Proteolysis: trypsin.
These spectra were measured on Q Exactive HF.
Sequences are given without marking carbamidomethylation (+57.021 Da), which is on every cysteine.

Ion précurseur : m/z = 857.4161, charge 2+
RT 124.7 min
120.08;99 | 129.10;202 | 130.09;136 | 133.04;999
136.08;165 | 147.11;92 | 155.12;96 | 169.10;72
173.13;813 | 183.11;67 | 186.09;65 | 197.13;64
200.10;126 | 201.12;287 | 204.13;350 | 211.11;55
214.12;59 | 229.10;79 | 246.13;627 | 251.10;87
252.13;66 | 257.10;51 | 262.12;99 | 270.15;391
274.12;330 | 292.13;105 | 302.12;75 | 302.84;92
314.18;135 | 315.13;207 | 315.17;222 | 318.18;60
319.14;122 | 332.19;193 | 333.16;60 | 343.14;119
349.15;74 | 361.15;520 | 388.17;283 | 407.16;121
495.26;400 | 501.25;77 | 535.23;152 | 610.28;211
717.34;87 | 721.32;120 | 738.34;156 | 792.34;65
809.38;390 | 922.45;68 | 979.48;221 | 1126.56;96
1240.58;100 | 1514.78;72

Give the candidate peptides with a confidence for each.
SICLNFGIAQDYQGK
ID confidence: 0.99
Competing matches: none

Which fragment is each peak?
120.08 (F immonium) | 129.10 (y1-H2O) | 130.09 (y1-NH3) | 133.04 (C(cam) immonium) | 136.08 (Y immonium) | 147.11 (y1) | 173.13 (a2) | 183.11 (b2-H2O) | 186.09 (internal QG) | 200.10 (internal AQ) | 201.12 (b2) | 204.13 (y2) | 246.13 (internal IC-CO) | 262.12 (internal NF) | 274.12 (internal IC) | 292.13 (internal YQ) | 314.18 (y3-H2O) | 315.13 (internal AQD) | 315.17 (y3-NH3) | 319.14 (internal NFG) | 332.19 (y3) | 333.16 (a3) | 343.14 (b3-H2O) | 361.15 (b3) | 388.17 (internal CLN) | 407.16 (internal QDY) | 495.26 (y4) | 501.25 (internal ICLN) | 610.28 (y5) | 717.34 (b6-H2O) | 721.32 (y6-NH3) | 738.34 (y6) | 792.34 (y7-NH3) | 809.38 (y7) | 922.45 (y8) | 979.48 (y9) | 1126.56 (y10) | 1240.58 (y11)

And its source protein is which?
Glutamine--tRNA ligase (glnS, B4EV71, Proteus mirabilis), residues 47 to 61.

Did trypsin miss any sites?
Missed cleavages: none.

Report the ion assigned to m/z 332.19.
The ion at m/z 332.19 is y3, corresponding to the last 3 residues (QGK), charge 1+.

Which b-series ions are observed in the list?
b2 and b3.